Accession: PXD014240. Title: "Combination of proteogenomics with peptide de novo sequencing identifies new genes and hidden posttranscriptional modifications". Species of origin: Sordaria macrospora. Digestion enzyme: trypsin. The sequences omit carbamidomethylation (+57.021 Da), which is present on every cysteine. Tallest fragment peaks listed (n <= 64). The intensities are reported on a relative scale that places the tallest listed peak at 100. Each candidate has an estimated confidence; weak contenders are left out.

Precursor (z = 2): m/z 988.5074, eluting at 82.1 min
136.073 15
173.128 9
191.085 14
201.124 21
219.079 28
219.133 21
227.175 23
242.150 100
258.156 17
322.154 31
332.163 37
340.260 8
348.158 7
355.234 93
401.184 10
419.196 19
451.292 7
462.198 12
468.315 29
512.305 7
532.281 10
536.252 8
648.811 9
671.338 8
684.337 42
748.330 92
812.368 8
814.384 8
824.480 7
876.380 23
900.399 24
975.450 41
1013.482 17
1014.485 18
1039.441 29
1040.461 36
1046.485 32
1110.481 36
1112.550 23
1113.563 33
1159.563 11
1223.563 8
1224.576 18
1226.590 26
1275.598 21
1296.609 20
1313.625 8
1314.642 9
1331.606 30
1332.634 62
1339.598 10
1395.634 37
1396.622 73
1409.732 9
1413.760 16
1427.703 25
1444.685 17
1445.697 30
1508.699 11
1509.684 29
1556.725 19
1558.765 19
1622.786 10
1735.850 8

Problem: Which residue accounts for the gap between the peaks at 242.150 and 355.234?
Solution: Measured gap 113.084 versus residue mass 113.084: a match to leucine or isoleucine (L/I).

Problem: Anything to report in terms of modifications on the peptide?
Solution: Yes, this peptide has oxidation on M16.

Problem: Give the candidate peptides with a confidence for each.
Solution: LQILLGDLAYQPDVDM(+15.99)R
Confidence: very high, 99%

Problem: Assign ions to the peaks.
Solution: immonium Y 136.073, b2+ 242.150, y2-CH4SO+ 258.156, y2+ 322.154, int(ILL) 340.260, b3+ 355.234, b4-NH3+ 451.292, b4+ 468.315, y4+ 536.252, y6+ 748.330, y7+ 876.380, y8-CH4SO+ 975.450, y8+ 1039.441, y9-CH4SO+ 1046.485, y9+ 1110.481, y10+ 1223.563, y12+ 1395.634, y13+ 1508.699
Probably co-isolated: ALKENDNDIVNSIM(+15.99)ALSI [z=2] - y2+ 219.133, b6+ 671.338, b8+ 900.399, b9+ 1013.482, b10+ 1112.550, b11+ 1226.590, b12+ 1313.625